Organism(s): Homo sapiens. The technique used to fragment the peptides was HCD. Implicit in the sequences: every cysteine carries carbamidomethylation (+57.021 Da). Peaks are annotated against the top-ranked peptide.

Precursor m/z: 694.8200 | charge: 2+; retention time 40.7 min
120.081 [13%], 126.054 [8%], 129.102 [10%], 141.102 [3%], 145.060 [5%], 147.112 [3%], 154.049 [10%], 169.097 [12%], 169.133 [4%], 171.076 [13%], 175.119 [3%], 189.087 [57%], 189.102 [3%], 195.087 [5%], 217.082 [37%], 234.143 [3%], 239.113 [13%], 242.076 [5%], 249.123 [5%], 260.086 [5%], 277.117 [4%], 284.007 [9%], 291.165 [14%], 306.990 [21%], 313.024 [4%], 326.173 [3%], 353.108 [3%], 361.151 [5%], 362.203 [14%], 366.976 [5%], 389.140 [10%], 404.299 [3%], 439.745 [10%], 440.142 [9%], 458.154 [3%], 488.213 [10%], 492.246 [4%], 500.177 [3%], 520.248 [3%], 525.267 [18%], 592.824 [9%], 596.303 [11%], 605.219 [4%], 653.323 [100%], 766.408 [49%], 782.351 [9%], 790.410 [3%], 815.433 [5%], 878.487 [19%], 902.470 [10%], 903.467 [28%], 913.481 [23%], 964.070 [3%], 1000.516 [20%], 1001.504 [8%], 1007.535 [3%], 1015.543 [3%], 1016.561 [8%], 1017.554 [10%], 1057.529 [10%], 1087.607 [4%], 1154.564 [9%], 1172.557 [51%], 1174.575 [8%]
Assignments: y(1) = 147.11; y(2) = 234.14; y(3) = 291.17; y(4) = 362.20; y(5) = 525.27; y(6) = 596.30; y(7) = 653.32; y(8) = 766.41; y(9) = 913.48; y(10) = 1000.52; y(11) = 1057.53; y(12) = 1172.56; b(2) = 217.08; y(1)-H2O = 129.10; y(10)-NH3 2+ = 492.25; b(5)-H2O = 458.15; b(6)-H2O = 605.22; a(2) = 189.09; internal-GS = 145.06; internal-DGS-H2O = 242.08; internal-DGS = 260.09; imm. F = 120.08
Call: SEDGSFIGAYAGSK (prob. 0.99)
Modifications: none | Calculated mass: 1387.6256 Da | Error: -0.1 ppm | Matched intensity: 59% | Bond coverage: 12 of 13 | From protein: Neural cell adhesion molecule L1-like protein (CHL1, O00533) | Protein positions: 1176-1189 | Protein's organism: Homo sapiens